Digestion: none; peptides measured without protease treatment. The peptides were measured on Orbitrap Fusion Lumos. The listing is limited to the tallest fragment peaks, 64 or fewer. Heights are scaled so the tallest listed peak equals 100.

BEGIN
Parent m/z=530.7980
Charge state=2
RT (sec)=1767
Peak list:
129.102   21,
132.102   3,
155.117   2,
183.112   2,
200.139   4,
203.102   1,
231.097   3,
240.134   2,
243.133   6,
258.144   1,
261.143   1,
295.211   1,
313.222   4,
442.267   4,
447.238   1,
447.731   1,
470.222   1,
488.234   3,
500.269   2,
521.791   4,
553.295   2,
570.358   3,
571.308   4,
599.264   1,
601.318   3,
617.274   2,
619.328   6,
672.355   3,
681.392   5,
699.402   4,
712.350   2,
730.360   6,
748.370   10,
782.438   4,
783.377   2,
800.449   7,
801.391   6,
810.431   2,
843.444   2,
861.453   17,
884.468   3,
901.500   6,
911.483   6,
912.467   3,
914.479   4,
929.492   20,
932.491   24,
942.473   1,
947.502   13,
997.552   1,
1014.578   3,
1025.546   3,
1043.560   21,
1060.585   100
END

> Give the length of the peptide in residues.
A total of 9 residues.

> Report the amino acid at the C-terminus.
That is leucine or isoleucine (L/I).

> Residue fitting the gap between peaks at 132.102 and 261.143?
It works out to 129.041, which fits glutamate (E) (residue mass 129.043).

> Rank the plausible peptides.
KAIEKETEL, probability 0.99

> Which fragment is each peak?
132.10 is y1+; 183.11 is b2-NH3+; 200.14 is b2+; 203.10 is internal ET-CO; 231.10 is internal ET; 240.13 is internal EK-H2O; 243.13 is y2-H2O+; 258.14 is internal EK; 261.14 is y2+; 295.21 is b3-H2O+; 313.22 is b3+; 442.27 is b4+; 488.23 is internal EKET; 500.27 is internal IEKE; 521.79 is p-H2O++; 570.36 is b5+; 601.32 is y5-H2O+; 619.33 is y5+; 681.39 is b6-H2O+; 699.40 is b6+; 730.36 is y6-H2O+; 748.37 is y6+; 782.44 is b7-H2O+; 800.45 is b7+; 843.44 is y7-H2O+; 861.45 is y7+; 901.50 is a8+; 911.48 is b8-H2O+; 912.47 is b8-NH3+; 914.48 is y8-H2O+; 929.49 is b8+; 932.49 is y8+; 1060.59 is p+

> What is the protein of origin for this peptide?
Tax1-binding protein 1 (TAX1BP1, Q86VP1, Homo sapiens), residues 244 to 252.

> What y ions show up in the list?
y1, y2, y5, y6, y7 and y8.

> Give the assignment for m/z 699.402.
The peak at m/z 699.402 is the ion b6+, which here means the first 6 residues (KAIEKE), charge 1+.